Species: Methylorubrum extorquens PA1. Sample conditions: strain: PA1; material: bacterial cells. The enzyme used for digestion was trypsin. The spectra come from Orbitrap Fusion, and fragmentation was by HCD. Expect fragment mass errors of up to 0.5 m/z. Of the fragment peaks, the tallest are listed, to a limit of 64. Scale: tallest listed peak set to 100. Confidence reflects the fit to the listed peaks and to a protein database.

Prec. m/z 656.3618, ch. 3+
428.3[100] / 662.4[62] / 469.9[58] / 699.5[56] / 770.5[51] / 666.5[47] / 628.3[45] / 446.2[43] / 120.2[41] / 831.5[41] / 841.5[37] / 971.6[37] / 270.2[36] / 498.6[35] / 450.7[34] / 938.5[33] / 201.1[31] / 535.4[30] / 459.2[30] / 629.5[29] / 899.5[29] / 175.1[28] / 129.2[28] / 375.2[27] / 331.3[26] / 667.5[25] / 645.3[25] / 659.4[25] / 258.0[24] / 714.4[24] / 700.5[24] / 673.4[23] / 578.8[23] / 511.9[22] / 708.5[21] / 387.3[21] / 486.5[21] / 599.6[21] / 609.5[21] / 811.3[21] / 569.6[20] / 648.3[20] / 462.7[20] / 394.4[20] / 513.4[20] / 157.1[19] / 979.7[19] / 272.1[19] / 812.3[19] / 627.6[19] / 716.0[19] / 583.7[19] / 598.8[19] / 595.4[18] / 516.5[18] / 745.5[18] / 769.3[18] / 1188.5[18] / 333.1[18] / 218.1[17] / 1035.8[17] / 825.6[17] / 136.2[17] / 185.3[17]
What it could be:
1. VSLDTLLTVSPAAAAEPPSK (confidence 99%)
Formula: C87H147N21O30
Calculated monoisotopic mass: 1966.0623 Da
Precursor error: +0.7 ppm
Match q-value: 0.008
Measured neutral mass: 1966.064 Da
Order taken from the database: V1-V9, A15-E16, P18-K20
Interpreted peaks: {"y1-H2O": 129.2, "y3": 331.3, "a4": 387.3, "y4": 428.3, "y10++": 469.9, "y11++": 513.4, "b12++": 599.6, "y6": 628.3, "y7": 699.5, "y7 13C": 700.5, "y8": 770.5, "b8-H2O or y17-H2O++": 825.6, "y9": 841.5, "y10": 938.5}